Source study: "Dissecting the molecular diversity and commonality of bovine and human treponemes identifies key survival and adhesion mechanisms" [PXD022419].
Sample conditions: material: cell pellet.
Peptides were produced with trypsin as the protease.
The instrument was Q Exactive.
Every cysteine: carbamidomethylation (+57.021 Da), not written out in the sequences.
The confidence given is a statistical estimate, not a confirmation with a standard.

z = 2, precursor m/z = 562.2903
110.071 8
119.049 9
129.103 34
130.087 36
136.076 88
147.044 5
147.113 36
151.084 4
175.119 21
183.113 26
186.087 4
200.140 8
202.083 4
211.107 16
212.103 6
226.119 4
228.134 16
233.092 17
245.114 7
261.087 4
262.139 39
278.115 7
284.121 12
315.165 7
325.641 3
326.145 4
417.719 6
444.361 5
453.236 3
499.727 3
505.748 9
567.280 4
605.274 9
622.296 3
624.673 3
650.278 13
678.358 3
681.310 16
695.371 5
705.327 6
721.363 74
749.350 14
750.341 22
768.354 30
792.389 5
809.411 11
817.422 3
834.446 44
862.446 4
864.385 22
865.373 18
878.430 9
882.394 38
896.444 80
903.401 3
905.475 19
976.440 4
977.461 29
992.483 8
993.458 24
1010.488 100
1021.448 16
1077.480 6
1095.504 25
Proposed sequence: no reliable match